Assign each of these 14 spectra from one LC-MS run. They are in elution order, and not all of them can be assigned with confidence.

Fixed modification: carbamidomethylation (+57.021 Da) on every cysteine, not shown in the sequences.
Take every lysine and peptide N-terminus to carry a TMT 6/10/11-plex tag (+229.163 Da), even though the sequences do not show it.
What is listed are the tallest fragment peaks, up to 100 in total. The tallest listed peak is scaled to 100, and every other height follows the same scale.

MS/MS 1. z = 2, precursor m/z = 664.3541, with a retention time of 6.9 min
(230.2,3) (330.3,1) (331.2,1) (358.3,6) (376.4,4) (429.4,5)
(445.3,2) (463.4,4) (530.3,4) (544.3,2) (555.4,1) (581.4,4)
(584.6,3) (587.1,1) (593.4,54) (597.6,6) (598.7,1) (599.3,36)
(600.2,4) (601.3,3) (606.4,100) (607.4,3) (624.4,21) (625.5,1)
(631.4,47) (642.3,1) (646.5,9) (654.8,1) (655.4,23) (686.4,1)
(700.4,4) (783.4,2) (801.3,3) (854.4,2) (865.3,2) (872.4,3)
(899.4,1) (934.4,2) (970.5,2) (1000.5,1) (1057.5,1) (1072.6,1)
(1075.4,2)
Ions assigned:
y1: 376.4
y2: 463.4
y4: 631.4
b2: 429.4
b3: 530.3
y5-H3PO4: 700.4
y7-H3PO4: 872.4
b4-H3PO4: 599.3
b7-H2O: 934.4
precursor-H2O 2+: 655.4
b4-H3PO4 13C: 600.2
Best candidate: QATS[Phospho]PASK
Estimated confidence: 0.99
Monoisotopic mass: 1326.6950 Da

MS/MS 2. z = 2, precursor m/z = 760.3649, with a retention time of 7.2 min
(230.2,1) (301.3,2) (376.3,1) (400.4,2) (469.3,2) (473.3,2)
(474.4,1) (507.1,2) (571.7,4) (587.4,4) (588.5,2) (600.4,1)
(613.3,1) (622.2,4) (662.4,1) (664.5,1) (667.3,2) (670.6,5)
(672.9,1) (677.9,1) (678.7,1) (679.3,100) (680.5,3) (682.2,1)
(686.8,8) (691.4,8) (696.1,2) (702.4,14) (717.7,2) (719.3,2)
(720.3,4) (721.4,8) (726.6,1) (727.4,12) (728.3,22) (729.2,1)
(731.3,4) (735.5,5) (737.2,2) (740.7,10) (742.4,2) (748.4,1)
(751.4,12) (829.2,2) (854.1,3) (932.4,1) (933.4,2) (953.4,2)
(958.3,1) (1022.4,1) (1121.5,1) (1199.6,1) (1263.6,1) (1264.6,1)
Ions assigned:
y4: 691.4
y7-H3PO4: 1022.4
y8-H3PO4: 1121.5
b3-H3PO4: 469.3
b4-H2O: 696.1
b5-H3PO4: 731.3
b7-H3PO4: 932.4
precursor-H2O 2+: 751.4
Best candidate: AVS[Phospho]M[Oxidation]DNSNK
Estimated confidence: 0.90
Monoisotopic mass: 1518.7155 Da

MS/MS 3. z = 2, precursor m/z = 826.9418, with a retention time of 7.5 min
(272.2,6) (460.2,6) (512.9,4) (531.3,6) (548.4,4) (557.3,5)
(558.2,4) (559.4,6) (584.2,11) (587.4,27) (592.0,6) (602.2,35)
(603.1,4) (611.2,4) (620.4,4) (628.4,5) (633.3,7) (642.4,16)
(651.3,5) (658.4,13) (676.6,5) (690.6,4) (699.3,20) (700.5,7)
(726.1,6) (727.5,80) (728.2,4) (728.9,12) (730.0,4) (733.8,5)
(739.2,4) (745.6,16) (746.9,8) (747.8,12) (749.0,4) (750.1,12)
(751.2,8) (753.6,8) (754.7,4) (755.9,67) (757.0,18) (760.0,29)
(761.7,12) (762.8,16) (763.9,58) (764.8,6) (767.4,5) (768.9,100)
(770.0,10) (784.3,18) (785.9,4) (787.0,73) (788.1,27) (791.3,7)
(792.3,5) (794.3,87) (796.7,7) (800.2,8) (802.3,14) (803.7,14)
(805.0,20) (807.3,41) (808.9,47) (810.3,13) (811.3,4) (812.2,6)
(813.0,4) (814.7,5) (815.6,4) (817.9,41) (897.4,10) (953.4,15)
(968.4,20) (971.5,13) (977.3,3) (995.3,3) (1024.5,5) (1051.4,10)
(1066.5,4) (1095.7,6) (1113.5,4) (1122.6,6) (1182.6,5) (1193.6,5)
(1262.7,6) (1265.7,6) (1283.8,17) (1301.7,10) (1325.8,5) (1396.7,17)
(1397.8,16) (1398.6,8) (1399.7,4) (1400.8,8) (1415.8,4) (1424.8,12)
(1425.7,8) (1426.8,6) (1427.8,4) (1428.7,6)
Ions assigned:
y2: 272.2
y4: 460.2
y5: 531.3
y6: 602.2
y10: 1066.5
b1: 587.4
b2: 658.4
b5: 1051.4
b6: 1122.6
b7: 1193.6
y6-H2O: 584.2
y8-H2O: 810.3
y9-H3PO4: 897.4
y9-H2O: 977.3
y10-H3PO4: 968.4
b3-H3PO4: 727.5
b3-H2O: 807.3
b5-H3PO4: 953.4
b6-H3PO4: 1024.5
b7-H3PO4: 1095.7
b8-H3PO4: 1182.6
b8-H2O: 1262.7
b9-H3PO4: 1283.8
b9-H3PO4 2+: 642.4
a1: 559.4
precursor-H2O 2+: 817.9
y6 13C: 603.1
y8-H2O 13C: 811.3
Best candidate: KAS[Phospho]PEAASTPR
Estimated confidence: 0.90
Monoisotopic mass: 1651.8700 Da

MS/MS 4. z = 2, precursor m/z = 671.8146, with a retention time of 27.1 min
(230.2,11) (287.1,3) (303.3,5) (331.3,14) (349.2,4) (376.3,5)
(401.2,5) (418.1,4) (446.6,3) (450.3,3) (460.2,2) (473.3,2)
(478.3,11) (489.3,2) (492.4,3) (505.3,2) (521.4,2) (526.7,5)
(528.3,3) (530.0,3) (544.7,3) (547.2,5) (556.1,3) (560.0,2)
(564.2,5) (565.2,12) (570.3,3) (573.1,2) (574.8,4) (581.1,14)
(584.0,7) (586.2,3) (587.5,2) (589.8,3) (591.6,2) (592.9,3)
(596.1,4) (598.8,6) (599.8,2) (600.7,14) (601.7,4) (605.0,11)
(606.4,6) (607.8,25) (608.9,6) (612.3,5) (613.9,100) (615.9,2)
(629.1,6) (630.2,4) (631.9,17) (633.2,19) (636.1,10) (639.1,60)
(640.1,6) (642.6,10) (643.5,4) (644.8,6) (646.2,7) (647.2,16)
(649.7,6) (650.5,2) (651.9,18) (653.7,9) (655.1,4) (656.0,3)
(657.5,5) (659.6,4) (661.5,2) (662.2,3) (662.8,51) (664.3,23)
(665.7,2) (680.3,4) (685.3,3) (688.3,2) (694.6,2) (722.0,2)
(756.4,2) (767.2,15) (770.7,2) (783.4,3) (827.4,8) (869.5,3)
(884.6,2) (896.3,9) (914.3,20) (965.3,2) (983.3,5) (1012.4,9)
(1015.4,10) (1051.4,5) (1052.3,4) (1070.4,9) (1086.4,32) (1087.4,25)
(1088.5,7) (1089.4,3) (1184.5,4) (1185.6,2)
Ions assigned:
y3: 349.2
y8: 1012.4
b1: 331.3
b2: 478.3
b3: 565.2
b4: 664.3
b5: 827.4
y4-H3PO4: 418.1
y5-H3PO4: 581.1
y5-NH3: 662.2
y6-H3PO4: 680.3
y7-H3PO4: 767.2
y8-H3PO4: 914.3
b2-H2O: 460.2
b3-H2O: 547.2
b6-H3PO4: 896.3
b7-H3PO4: 983.3
b8-H3PO4: 1070.4
a1: 303.3
a2: 450.3
precursor-H2O 2+: 662.8
Best candidate: TFSVYS[Phospho]SSR
Estimated confidence: 0.90
Alternatives: TFSVYSS[Phospho]SR - 0.05
Monoisotopic mass: 1341.6169 Da

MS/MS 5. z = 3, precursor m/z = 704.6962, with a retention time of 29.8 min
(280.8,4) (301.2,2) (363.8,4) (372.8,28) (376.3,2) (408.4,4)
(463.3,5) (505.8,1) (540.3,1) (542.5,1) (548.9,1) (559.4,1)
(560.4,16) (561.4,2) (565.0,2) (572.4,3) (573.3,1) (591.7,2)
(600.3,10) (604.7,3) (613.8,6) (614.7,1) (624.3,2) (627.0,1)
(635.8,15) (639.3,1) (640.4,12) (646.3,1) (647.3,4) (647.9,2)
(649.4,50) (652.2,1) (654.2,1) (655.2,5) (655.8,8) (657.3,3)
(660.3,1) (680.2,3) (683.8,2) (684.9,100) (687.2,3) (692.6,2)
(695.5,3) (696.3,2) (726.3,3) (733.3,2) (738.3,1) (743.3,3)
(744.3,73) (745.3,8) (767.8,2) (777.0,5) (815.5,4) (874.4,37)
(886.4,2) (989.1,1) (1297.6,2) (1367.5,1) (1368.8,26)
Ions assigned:
y1: 376.3
y2: 463.3
y3: 560.4
y3 2+: 280.8
y4: 647.3
y5: 744.3
y5 2+: 372.8
y6: 815.5
y6 2+: 408.4
y7: 886.4
b1: 301.2
b10 2+: 613.8
b11: 1297.6
b11 2+: 649.4
b12: 1368.8
b12 2+: 684.9
b13 2+: 733.3
b10-H3PO4 2+: 565.0
b11-H3PO4 2+: 600.3
b11-H2O 2+: 640.4
b12-H3PO4 2+: 635.8
y3 13C: 561.4
y5 13C: 745.3
Best candidate: APS[Phospho]PPPPGSEAAPSPSK
Estimated confidence: 0.50
Alternatives: APSPPPPGS[Phospho]EAAPSPSK - 0.45

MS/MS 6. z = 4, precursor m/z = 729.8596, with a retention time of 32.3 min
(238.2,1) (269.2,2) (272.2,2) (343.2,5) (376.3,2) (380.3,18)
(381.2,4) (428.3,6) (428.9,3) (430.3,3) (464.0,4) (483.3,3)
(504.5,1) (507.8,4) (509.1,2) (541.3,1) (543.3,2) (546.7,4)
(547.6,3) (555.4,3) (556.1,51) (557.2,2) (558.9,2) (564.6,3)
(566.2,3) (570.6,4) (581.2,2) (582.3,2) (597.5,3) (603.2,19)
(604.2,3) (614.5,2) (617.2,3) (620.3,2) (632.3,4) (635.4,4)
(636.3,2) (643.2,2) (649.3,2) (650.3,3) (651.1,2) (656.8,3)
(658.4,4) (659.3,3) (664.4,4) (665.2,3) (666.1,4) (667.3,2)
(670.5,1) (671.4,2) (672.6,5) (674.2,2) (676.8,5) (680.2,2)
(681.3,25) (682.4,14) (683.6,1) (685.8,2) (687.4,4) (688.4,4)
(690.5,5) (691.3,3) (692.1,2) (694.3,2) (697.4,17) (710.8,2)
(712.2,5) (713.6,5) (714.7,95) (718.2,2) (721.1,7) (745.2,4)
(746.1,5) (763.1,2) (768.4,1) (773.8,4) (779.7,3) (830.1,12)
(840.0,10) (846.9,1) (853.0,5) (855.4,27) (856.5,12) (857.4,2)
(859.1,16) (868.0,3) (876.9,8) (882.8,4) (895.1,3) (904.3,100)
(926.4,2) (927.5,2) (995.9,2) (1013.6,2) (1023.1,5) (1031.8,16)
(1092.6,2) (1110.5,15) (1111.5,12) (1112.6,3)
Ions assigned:
y3: 343.2
y4: 430.3
y5: 543.3
y8: 855.4
y9: 926.4
y10: 1013.6
y11: 1110.5
y11 2+: 556.1
y14 2+: 697.4
y20 3+: 681.3
b14 2+: 840.0
b15 2+: 904.3
b18 2+: 1031.8
b3-H3PO4: 483.3
y21 3+ or b11 2+: 714.7
y8 13C: 856.5
y9 13C: 927.5
y11 13C: 1111.5
Best candidate: SPS[Phospho]PPTQHTGQPPGQPSAPSQLSAPR
Estimated confidence: 0.55
Alternatives: S[Phospho]PSPPTQHTGQPPGQPSAPSQLSAPR - 0.40

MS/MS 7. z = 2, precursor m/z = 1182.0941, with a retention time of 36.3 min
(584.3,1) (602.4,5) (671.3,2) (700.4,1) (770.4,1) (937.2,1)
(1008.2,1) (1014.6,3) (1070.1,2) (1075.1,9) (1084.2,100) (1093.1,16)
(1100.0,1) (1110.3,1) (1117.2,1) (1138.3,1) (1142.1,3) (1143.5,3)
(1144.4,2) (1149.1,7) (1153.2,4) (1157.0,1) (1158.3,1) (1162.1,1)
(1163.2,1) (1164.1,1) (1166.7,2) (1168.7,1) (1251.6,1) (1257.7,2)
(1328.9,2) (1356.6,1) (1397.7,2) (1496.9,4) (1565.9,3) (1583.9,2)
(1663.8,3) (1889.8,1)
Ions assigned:
y3: 602.4
b6: 1014.6
b9: 1257.7
b10: 1328.9
y4-H3PO4: 671.3
y5-H3PO4: 770.4
y10-H3PO4: 1251.6
y14-H3PO4: 1565.9
b11-H3PO4: 1397.7
b12-H3PO4: 1496.9
b15-H3PO4: 1889.8
Best candidate: KLGAGEGGEAS[Phospho]VS[Phospho]PEK
Estimated confidence: 0.90
Monoisotopic mass: 2362.1791 Da

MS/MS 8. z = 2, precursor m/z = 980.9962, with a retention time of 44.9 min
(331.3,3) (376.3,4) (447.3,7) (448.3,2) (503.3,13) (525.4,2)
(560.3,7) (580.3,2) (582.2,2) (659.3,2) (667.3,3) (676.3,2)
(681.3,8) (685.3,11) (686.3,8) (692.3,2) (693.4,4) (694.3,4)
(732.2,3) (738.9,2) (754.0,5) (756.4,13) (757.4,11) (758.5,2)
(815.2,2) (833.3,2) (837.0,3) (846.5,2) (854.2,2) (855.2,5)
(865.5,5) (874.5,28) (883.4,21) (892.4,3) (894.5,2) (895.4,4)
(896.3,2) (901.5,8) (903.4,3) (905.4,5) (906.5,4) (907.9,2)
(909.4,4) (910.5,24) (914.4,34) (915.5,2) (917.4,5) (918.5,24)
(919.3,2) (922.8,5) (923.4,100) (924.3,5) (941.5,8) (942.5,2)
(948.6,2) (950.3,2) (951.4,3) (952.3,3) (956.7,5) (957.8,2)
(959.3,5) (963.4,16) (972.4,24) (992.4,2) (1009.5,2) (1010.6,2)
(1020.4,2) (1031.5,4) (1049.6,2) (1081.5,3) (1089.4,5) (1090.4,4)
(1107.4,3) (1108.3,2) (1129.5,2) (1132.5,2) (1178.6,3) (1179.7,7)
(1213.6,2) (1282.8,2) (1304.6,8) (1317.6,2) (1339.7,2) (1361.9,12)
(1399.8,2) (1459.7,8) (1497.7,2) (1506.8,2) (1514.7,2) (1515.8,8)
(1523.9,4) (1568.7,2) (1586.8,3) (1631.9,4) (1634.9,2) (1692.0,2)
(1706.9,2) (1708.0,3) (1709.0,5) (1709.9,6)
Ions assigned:
y1: 376.3
y2: 447.3
y5: 756.4
y6: 923.4
y8: 1081.5
y9: 1178.6
b1: 331.3
b7: 951.4
b12: 1514.7
y6-H2O: 905.4
y12-H2O: 1515.8
b5-H3PO4: 685.3
b8-H2O: 1020.4
b9-H3PO4: 1107.4
b11-H3PO4: 1317.6
y2 13C: 448.3
y6 13C: 924.3
b9-H3PO4 13C: 1108.3
Best candidate: TPTSS[Phospho]PASS[Phospho]PLVAK
Estimated confidence: 0.50
Alternatives: TPTS[Phospho]SPASS[Phospho]PLVAK - 0.20; TPT[Phospho]SSPASS[Phospho]PLVAK - 0.10; TPTSS[Phospho]PAS[Phospho]SPLVAK - 0.10

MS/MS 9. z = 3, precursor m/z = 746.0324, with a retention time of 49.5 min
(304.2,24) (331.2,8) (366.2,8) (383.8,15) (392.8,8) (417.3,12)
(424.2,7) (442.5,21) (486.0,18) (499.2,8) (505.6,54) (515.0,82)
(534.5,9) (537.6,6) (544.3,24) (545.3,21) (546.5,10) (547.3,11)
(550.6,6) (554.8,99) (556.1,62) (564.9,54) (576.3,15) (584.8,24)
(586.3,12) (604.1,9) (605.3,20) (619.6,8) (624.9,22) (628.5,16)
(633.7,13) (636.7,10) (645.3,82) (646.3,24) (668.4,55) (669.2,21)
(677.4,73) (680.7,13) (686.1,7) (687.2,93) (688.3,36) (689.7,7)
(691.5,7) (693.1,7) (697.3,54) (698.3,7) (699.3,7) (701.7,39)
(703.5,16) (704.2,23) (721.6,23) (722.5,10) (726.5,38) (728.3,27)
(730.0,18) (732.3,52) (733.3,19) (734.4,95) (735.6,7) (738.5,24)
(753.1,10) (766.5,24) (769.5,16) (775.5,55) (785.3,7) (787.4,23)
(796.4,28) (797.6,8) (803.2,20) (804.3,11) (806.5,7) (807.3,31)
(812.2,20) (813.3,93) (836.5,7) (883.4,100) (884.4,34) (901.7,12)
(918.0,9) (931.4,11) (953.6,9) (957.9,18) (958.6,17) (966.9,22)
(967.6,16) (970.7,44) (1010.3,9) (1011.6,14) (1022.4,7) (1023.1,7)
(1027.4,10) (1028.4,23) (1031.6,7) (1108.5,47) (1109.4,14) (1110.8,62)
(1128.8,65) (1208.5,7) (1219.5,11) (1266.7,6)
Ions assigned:
y2: 304.2
y3: 417.3
y5: 645.3
y6: 732.3
y7: 803.2
y8: 931.4
y9: 1028.4
y9 2+: 515.0
y11 2+: 633.7
y12 2+: 677.4
y14 2+: 775.5
y18 2+: 953.6
b1: 331.2
b3: 499.2
b4: 586.3
b5: 687.2
b7: 883.4
b9: 1027.4
b10: 1208.5
b13 2+: 753.1
b17 2+: 966.9
b18 2+: 1031.6
y7-H2O: 785.3
y11-H3PO4 2+: 584.8
b14-H2O 2+: 787.4
b17-H3PO4 2+: 918.0
b18-H2O 2+: 1022.4
y10 2+ or b10 2+: 605.3
b12-H3PO4 2+ or y12-H2O 2+: 668.4
y14-H3PO4 2+ or y13 2+: 726.5
y5 13C: 646.3
b5 13C: 688.3
y6 13C: 733.3
y7 13C: 804.3
b7 13C: 884.4
Best candidate: TPASTPVSGT[Phospho]PQASPMIER
Estimated confidence: 0.75
Alternatives: TPASTPVSGTPQAS[Phospho]PMIER - 0.20

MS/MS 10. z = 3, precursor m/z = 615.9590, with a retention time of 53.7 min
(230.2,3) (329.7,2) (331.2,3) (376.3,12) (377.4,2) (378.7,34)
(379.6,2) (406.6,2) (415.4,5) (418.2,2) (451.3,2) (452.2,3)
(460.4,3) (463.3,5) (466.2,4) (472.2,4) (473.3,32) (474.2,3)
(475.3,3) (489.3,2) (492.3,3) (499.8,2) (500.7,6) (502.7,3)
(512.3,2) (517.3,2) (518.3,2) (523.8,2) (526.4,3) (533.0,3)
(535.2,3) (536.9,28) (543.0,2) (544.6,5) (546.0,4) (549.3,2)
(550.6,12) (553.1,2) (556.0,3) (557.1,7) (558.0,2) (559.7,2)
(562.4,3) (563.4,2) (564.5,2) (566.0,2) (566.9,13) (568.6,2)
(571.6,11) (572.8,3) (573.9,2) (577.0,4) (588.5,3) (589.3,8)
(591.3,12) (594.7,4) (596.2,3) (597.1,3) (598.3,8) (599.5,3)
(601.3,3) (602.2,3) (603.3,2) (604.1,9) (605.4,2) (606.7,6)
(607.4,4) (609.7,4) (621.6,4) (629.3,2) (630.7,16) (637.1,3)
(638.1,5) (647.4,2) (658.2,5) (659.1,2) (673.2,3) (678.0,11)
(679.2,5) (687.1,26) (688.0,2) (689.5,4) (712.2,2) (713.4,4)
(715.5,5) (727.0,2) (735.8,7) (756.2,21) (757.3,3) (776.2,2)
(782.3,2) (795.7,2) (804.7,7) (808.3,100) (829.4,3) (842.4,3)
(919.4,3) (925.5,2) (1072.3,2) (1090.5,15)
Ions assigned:
y4: 492.3
y6: 756.2
y6 2+: 378.7
y8 2+: 502.7
y9 2+: 566.9
b4: 713.4
b5: 842.4
b7: 1090.5
b9 2+: 678.0
b11 2+: 808.3
b7-H2O 2+: 536.9
y6 13C: 757.3
Best candidate: LQLEETM[Oxidation]PS[Phospho]PYGR
Estimated confidence: 0.99
Monoisotopic mass: 1844.8583 Da

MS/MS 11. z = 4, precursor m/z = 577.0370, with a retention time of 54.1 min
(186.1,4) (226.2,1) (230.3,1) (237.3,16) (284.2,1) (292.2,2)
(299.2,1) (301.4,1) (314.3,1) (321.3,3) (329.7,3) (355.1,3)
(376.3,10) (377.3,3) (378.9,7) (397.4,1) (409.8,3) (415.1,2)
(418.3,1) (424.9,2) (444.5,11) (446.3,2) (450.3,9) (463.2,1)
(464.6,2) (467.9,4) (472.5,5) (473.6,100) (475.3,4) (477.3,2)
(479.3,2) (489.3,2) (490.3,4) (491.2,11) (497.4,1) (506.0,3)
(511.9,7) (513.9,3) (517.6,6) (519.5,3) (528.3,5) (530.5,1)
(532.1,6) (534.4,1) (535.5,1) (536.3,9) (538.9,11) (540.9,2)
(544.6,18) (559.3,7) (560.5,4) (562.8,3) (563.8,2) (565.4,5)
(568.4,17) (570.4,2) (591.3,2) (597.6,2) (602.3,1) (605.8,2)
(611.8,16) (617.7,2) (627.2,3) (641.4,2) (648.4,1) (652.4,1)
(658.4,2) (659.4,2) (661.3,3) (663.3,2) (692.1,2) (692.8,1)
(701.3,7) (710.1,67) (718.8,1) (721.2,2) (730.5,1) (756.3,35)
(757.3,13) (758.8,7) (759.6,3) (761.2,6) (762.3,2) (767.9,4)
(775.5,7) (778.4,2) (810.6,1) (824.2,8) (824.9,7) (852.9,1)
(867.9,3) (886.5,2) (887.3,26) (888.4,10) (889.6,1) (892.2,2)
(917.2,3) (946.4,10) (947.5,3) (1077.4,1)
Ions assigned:
y1: 376.3
y2: 473.6
y4: 658.4
y11 2+: 710.1
b5: 627.2
b6: 756.3
b7: 887.3
b7 2+: 444.5
b13 2+: 767.9
y2 2+ or b3 2+: 237.3
y1 13C: 377.3
b6 13C: 757.3
b7 13C: 888.4
Best candidate: AGDPGEMPQS[Phospho]PTGLGQPK
Estimated confidence: 0.98
Monoisotopic mass: 2304.1227 Da

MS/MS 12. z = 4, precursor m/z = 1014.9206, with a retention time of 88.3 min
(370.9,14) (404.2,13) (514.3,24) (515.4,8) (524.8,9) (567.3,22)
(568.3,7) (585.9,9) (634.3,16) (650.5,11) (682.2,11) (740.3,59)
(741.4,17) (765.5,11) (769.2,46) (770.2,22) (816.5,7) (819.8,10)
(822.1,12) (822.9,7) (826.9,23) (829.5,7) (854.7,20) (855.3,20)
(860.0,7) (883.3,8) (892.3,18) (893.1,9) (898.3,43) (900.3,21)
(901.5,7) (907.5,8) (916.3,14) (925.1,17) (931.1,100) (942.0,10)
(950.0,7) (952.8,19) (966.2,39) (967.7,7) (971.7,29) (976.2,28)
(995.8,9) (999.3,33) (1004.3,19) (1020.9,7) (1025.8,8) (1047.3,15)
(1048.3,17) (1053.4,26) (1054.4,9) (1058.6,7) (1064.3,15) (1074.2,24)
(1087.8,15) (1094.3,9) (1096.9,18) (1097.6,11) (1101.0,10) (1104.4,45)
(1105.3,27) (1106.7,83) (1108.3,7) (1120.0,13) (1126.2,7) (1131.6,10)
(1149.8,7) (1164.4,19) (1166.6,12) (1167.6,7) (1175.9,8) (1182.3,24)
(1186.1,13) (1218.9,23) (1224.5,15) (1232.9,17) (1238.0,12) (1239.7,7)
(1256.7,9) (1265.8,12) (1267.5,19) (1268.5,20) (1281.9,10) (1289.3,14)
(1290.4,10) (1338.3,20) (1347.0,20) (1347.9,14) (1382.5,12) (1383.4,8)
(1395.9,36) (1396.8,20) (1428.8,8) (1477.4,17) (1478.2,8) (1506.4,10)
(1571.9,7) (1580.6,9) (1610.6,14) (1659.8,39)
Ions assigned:
y4: 404.2
y5: 567.3
y6: 682.2
y7: 769.2
y8: 900.3
y9: 1047.3
y10: 1104.4
y11: 1267.5
y11 2+: 634.3
y12: 1382.5
y14: 1610.6
y28 3+: 1106.7
b2: 514.3
b4: 740.3
b4 2+: 370.9
b8 2+: 585.9
b9 2+: 650.5
b11 2+: 765.5
b12 2+: 829.5
b13 2+: 907.5
b17 2+: 1166.6
b18 2+: 1224.5
b18 3+: 816.5
b20 2+: 1338.3
b21 2+: 1395.9
b21 3+: 931.1
b22 2+: 1477.4
y8-NH3: 883.3
b14-H3PO4 2+: 942.0
b20-H3PO4 3+: 860.0
b21-H3PO4 3+: 898.3
b2 13C: 515.4
y5 13C: 568.3
b4 13C: 741.4
y7 13C: 770.2
y8 13C: 901.5
y10 13C: 1105.3
y12 13C: 1383.4
Best candidate: FHPEPYGLEDDQRS[Phospho]MGYDDLDYGM[Oxidation]MSDYGTAR
Estimated confidence: 0.55
Alternatives: FHPEPYGLEDDQRS[Phospho]MGYDDLDYGMM[Oxidation]SDYGTAR - 0.40; FHPEPYGLEDDQRSMGY[Phospho]DDLDYGMM[Oxidation]SDYGTAR - 0.05

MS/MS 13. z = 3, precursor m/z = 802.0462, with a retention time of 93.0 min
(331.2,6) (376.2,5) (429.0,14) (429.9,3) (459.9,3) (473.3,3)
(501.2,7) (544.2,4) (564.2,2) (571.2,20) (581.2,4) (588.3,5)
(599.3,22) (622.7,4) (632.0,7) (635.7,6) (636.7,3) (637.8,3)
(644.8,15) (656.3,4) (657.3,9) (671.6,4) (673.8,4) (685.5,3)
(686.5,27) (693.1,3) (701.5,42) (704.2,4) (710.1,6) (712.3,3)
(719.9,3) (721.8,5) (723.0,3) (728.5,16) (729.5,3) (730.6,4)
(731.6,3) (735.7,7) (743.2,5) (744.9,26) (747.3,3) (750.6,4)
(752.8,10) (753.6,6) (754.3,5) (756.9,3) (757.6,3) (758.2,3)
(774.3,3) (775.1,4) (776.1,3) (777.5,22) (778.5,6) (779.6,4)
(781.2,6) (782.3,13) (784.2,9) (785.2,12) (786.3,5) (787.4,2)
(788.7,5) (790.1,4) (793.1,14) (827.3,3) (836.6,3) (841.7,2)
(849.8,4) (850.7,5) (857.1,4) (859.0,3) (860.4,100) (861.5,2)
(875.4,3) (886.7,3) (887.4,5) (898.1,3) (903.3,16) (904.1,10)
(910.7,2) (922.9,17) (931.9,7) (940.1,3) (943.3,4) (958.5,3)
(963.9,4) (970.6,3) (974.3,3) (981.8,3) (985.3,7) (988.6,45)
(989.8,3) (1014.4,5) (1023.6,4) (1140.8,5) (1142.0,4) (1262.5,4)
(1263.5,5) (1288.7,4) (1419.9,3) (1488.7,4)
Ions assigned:
y3: 429.0
y5: 599.3
y6: 686.5
y9: 985.3
b3: 544.2
b4: 657.3
b5: 728.5
b6: 785.2
b11 2+: 644.8
b15 2+: 860.4
b16 2+: 903.3
b18 2+: 988.6
y3-H3PO4: 331.2
y5-H3PO4: 501.2
y5-H2O: 581.2
y6-H3PO4: 588.3
y9-H3PO4: 887.4
b13-H2O 2+: 744.9
b17-H2O 2+: 922.9
b12-H2O 2+ or y7-H3PO4: 701.5
y7-NH3 or y14 2+: 782.3
y3 13C: 429.9
b5 13C: 729.5
b6 13C: 786.3
Best candidate: NSLLAGGDDDTMSVISGISS[Phospho]R
Estimated confidence: 0.65
Alternatives: NSLLAGGDDDTMSVISGIS[Phospho]SR - 0.30

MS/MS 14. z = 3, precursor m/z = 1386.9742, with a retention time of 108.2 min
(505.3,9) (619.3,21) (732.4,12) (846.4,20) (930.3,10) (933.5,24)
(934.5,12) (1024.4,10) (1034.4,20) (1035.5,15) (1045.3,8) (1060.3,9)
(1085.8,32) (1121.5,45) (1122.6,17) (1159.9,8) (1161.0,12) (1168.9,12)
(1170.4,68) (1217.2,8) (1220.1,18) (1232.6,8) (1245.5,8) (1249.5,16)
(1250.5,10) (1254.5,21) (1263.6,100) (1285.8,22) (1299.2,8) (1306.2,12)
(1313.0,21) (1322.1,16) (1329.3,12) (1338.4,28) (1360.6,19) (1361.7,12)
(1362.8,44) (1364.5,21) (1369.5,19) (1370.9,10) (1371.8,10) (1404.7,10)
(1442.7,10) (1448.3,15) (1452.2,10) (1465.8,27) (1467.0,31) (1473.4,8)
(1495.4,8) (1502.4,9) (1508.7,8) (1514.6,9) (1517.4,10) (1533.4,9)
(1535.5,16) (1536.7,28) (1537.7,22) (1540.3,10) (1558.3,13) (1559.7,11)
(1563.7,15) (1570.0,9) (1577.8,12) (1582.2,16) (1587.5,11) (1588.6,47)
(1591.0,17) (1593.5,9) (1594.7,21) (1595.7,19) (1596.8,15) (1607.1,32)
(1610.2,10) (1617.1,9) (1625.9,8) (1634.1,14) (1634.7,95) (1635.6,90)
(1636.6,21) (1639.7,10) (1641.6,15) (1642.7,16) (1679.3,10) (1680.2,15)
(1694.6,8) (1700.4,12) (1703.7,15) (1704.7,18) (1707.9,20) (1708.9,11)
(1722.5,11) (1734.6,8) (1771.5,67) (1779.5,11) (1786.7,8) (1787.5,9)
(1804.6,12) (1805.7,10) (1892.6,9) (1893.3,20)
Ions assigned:
y2: 505.3
y3: 619.3
y4: 732.4
y5: 846.4
y6: 933.5
y7: 1034.4
y8: 1121.5
y9: 1249.5
y11: 1465.8
y12: 1594.7
y13: 1707.9
y16 2+: 1024.4
y19 2+: 1168.9
y21 2+: 1263.6
y22 2+: 1313.0
y23 2+: 1369.5
y24 2+: 1442.7
b6: 930.3
b7: 1045.3
b11: 1535.5
b12: 1634.7
b19 2+: 1170.4
y9-NH3: 1232.6
b12-H3PO4: 1536.7
b13-H2O: 1703.7
b14-H2O: 1804.6
b20-H2O 2+: 1217.2
y6 13C: 934.5
y7 13C: 1035.5
y8 13C: 1122.6
y9 13C: 1250.5
b12-H3PO4 13C: 1537.7
y12 13C: 1595.7
b12 13C: 1635.6
y13 13C: 1708.9
b14-H2O 13C: 1805.7
Best candidate: EGS[Phospho]AFEDDDM[Oxidation]LVSTTTSNLLLESEQSTSNLNEK
Estimated confidence: 0.98
Monoisotopic mass: 4157.9129 Da

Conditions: This one is from Homo sapiens. The sample: strain: HEK293T; material: cells; extract: phosphopeptide enrichment (Fe-NTA); fraction: 5. The protease here was trypsin. Spectra from Orbitrap Fusion Lumos, fragmentation method CID. Fragment tolerance: 0.5 m/z.